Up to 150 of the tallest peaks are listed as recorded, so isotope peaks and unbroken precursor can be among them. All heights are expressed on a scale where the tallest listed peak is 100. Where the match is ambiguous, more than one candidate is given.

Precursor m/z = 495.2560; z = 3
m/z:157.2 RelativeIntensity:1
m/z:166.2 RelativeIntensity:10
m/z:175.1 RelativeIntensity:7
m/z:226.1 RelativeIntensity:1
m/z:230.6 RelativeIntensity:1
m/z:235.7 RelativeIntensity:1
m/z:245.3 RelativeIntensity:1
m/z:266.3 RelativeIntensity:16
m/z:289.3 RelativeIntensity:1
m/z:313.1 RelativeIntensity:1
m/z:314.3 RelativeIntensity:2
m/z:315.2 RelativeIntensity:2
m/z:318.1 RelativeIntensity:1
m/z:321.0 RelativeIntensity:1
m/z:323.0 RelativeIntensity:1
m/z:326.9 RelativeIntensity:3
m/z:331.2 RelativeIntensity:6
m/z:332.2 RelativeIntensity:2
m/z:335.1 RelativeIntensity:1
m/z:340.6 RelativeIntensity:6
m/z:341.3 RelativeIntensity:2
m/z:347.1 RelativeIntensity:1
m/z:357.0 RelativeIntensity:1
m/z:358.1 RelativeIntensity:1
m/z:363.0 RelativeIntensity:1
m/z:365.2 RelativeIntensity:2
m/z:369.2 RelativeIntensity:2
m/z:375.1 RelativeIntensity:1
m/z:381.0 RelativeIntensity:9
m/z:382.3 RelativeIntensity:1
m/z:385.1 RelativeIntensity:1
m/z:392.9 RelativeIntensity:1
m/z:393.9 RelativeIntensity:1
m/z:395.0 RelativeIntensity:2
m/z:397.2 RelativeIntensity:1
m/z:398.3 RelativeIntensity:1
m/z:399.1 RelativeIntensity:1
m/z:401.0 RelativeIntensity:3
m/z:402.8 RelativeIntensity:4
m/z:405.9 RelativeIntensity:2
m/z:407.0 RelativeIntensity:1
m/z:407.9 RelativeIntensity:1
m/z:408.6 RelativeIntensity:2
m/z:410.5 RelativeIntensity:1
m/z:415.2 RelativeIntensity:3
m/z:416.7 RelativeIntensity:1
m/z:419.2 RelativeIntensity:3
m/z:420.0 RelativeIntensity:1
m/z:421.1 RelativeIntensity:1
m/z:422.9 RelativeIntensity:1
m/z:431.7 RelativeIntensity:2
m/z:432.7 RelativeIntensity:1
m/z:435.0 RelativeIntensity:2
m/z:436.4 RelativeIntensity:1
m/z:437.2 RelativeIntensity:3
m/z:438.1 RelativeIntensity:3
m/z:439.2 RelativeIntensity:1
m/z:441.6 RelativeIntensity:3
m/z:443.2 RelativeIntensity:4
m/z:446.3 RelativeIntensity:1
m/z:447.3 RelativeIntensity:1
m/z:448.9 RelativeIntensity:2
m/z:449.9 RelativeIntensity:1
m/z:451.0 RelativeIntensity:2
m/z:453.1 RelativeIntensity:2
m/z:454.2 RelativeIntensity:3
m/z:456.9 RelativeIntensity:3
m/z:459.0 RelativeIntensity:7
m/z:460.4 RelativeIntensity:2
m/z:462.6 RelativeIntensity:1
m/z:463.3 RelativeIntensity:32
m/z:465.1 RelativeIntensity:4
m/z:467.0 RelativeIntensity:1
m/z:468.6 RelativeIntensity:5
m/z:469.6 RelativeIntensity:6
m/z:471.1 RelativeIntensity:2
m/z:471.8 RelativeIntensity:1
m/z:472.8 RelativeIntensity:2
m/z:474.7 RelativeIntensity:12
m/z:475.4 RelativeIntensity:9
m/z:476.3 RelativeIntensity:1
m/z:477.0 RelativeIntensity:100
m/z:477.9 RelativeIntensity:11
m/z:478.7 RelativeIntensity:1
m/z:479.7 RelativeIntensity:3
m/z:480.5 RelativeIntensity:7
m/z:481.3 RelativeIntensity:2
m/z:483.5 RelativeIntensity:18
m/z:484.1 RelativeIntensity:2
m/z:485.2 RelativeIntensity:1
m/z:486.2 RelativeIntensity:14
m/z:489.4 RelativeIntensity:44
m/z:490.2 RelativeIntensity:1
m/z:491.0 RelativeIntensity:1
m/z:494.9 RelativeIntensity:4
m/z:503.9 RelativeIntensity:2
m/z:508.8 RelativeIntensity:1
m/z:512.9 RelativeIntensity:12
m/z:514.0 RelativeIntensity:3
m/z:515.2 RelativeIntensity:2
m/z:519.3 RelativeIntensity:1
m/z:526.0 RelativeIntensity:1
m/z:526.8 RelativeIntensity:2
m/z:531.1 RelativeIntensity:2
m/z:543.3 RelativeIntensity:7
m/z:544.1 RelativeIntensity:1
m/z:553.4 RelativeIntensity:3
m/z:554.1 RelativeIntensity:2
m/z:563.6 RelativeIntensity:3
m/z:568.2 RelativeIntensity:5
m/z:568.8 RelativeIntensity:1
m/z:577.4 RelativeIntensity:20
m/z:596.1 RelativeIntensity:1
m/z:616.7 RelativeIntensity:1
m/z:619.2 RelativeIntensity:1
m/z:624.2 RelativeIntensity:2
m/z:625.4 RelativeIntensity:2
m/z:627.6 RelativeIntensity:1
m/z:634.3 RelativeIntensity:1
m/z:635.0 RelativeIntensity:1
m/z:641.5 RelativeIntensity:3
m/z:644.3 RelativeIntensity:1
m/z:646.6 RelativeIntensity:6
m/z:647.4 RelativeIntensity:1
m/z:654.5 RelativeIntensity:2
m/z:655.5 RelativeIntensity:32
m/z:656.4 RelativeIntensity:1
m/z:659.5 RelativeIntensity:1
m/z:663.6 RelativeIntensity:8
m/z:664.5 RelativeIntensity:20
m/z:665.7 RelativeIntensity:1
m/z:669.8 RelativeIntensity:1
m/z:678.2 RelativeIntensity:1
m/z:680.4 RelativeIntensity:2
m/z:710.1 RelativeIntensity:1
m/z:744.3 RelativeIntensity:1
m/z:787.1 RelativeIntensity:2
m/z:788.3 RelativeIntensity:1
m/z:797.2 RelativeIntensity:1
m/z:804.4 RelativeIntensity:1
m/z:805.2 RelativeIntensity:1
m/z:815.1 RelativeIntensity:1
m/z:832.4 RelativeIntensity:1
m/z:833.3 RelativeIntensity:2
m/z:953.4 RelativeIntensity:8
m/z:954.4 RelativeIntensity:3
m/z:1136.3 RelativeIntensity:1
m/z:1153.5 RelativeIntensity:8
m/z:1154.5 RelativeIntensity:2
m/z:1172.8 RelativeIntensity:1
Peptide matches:
* [TMT6plex]-QGQHGTDAERR (prob. 99%)
Calculated mass: 1482.7490 Da
Intensity explained: 47%
Bonds covered: 8 of 10
From protein: Rho GTPase-activating protein 17 (Arhgap17, Q99N37)
Protein positions: 55-65
Organism: Rattus norvegicus
Cleavage: one end was not made by the enzyme
Stretches of unproven order: Q1-G2, T6-D7
What each peak is:
y1+ 175.1
y2+ 331.2
y2++ 166.2
y3+ 460.4
y4++ 266.3
y7++ 402.8
b2+ 415.2
b3+ 543.3
b4++ 340.6
b5++ 369.2
b7+ 953.4
b7++ 477.0
b8++ 512.9
b9+ 1153.5
b9++ 577.4
b10++ 655.5
y3-NH3+ 443.2
prec-H2O+++ 489.4
b3+ isotope 544.1
b7+ isotope 954.4
b9+ isotope 1154.5

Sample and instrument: The sample is from Rattus norvegicus. Sample conditions: strain: Han Wistar (RjHan:WI); time: 12 weeks on diet; diet: CDAA and CSAA animals mixed in one TMT plex. Peptides were produced with trypsin as the protease. Instrument and fragmentation method: Orbitrap Fusion Lumos, CID. Low-resolution MS/MS; allow 0.5 m/z on fragment masses.